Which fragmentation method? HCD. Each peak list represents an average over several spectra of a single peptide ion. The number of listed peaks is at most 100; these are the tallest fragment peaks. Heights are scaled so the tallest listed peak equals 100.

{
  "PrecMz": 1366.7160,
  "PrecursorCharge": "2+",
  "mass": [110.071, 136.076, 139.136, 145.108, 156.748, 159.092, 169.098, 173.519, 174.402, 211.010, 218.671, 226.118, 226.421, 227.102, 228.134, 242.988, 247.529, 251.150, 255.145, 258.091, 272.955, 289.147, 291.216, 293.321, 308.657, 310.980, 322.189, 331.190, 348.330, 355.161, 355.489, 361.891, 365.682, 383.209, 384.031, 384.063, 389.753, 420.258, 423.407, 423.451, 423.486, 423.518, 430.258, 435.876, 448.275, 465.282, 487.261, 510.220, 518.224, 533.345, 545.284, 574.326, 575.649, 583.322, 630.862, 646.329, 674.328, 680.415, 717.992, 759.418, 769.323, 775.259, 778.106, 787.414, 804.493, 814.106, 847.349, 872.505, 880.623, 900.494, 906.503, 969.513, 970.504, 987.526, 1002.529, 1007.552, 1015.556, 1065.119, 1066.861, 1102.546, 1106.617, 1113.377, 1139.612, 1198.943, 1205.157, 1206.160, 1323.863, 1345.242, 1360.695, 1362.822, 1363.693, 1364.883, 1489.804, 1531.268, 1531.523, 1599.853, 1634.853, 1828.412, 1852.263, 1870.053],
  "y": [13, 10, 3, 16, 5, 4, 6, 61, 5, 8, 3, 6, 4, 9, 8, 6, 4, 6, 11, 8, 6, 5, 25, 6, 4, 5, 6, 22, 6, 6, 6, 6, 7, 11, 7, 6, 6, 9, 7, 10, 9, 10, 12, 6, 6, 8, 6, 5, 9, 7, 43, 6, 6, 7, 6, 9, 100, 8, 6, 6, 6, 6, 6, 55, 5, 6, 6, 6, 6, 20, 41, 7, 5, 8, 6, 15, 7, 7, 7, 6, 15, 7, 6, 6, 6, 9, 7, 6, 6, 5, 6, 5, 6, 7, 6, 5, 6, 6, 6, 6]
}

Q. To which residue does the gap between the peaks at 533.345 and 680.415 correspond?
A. Here the gap is 147.070, a match for phenylalanine (F) with its residue mass of 147.068.

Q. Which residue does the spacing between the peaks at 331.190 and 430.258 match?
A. Subtraction gives 99.068, which matches the residue mass of valine (V) (99.068).

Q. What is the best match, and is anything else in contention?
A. (itraq4)-WVDEIISPC(cam)PWVVTPEFLEK(itraq4)
How sure: 99%

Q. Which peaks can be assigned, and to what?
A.
ion	m/z
y1 +K(itraq4)	291.22
y2 +E	420.26
y3 +L	533.35
y4 +F	680.42
y6 +PE	906.50
y7 +T	1007.55
y8 +V	1106.62
b1 +(itraq4)-W	331.19
b2 +V	430.26
b3 +D	545.28
b4 +E	674.33
b5 +I	787.41
b6 +I	900.49
b7 +S	987.53
b7-H2O	969.51
a4	646.33
a5	759.42
a6	872.51
internal PWV	383.21
internal PEFL	487.26
internal PWVVT	583.32
imm(W)	159.09
cleaved tag	145.11
b7-H2O M+1	970.50

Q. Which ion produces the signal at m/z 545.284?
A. The signal at m/z 545.284 corresponds to b3, namely the first 3 residues (WVD), charge 1+.

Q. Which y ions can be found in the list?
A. y1, y2, y3, y4, y6, y7 and y8.